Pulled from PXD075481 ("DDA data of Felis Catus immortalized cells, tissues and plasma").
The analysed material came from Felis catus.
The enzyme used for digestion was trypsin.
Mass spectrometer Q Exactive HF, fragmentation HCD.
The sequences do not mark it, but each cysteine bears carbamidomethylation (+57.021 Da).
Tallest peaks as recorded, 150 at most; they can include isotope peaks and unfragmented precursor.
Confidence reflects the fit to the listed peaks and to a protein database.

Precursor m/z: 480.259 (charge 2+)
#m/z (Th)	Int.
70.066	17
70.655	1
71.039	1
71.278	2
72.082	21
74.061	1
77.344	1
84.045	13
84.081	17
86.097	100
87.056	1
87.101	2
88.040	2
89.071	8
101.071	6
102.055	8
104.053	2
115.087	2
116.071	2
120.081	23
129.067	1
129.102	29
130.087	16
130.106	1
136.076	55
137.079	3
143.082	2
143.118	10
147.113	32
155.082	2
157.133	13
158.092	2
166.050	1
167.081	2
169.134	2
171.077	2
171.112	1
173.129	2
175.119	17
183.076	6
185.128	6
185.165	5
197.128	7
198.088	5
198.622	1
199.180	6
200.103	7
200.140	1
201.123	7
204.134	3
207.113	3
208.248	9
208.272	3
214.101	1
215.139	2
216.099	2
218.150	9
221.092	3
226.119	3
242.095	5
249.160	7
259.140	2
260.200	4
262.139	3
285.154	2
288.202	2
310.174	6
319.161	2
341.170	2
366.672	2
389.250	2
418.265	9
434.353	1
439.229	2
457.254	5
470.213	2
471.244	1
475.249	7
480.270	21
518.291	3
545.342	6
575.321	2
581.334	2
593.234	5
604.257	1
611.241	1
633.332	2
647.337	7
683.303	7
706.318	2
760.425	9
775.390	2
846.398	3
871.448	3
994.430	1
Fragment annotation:
imm(E-H2O): 84.045
imm(K-NH3): 84.081
imm(L/I): 86.097
imm(N): 87.056
imm(L/I) iso1: 87.101
imm(Q): 101.071
imm(E): 102.055
y1-H2O+: 129.102
y1-NH3+: 130.087
y1-H2O+ iso1: 130.106
y1+: 147.113
b2-NH3+: 183.076
b2+: 200.103
y4+: 518.291
y5+: 647.337
y6+: 760.425
y7-NH3+: 871.448
Call: AQLENEKK - 0.35; alternatively AQIEETLR - 0.25
More than one sequence is compatible with the scan.
Observed mass: 958.503 Da